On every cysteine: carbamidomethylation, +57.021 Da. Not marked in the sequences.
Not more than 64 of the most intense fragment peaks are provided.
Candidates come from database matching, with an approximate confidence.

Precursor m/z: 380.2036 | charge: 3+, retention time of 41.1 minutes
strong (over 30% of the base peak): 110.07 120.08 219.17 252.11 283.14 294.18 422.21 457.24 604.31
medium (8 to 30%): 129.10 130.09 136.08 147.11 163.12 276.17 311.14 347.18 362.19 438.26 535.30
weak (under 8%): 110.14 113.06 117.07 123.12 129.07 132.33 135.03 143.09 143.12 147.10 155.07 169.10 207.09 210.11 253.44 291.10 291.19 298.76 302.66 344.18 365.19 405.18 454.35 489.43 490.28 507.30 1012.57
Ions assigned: 147.11 [y1]; 294.18 [y2]; 457.24 [y3]; 604.31 [y4]; 302.66 [y4^2]; 252.11 [b2]; 365.19 [b3]; 422.21 [b4]; 535.30 [b5]; 129.10 [y1-H2O]; 130.09 [y1-NH3]; 276.17 [y2-H2O]; 347.18 [b3-H2O]; 405.18 [b4-NH3]; 507.30 [a5]; 283.14 [internal FY-CO]; 311.14 [internal FY]; 110.07 [immonium H]; 120.08 [immonium F]; 136.08 [immonium Y]
First choice: HNLGIFYFK
Posterior probability: 99%
Elemental formula: C57H79N13O12
Theoretical neutral mass: 1137.5971 Da
Precursor error: -7.1 ppm
Bonds covered: 7 of 8

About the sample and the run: Biological source: Homo sapiens. Cleavage enzyme: trypsin. Peptide fragmentation: HCD.